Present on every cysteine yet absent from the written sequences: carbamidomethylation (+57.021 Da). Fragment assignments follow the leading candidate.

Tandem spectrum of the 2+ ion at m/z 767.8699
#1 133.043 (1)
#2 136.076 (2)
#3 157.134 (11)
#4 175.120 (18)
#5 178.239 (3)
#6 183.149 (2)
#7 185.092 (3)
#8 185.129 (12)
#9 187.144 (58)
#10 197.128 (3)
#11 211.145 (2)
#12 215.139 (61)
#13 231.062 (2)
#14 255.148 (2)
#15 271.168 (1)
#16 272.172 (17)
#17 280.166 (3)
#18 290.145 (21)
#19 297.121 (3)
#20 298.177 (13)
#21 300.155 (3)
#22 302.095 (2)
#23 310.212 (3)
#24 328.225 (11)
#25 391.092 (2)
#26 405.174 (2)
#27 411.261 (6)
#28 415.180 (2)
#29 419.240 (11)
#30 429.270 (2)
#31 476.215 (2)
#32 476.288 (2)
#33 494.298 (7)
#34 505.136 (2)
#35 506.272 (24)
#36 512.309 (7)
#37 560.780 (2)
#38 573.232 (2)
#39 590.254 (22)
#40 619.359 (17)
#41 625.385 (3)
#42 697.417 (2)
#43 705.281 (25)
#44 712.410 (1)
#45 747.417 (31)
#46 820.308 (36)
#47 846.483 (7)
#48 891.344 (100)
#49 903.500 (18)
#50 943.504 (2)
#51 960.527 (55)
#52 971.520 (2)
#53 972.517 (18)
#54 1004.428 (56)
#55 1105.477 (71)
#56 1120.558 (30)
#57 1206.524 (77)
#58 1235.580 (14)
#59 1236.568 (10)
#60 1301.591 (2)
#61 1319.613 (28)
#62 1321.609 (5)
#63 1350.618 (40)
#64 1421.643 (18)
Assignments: 175.12 y1; 290.15 y2; 405.17 y3; 476.22 y4; 590.25 y5; 705.28 y6; 820.31 y7; 891.34 y8; 1004.43 y9; 1105.48 y10; 1206.52 y11; 1319.61 y12; 215.14 b2; 328.23 b3; 429.27 b4; 573.23 y5-NH3; 1301.59 y12-H2O; 197.13 b2-H2O; 310.21 b3-H2O; 411.26 b4-H2O; 512.31 b5-H2O; 187.14 a2; 157.13 int LA-CO; 185.13 int LA; 231.06 int DD; 300.16 int LAD; 415.18 int LADD
Peptide call: TLLTTLADDNADDR selected as M+1
Match confidence: more likely than not
Not ruled out: IADDCGGVQISFPR (less likely)

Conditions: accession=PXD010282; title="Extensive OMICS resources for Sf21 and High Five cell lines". The study's record names Spodoptera frugiperda and Trichoplusia ni. Digestion protease: trypsin. The peak lists were processed by MaxQuant, which moves fragments of known charge to their 1+ m/z.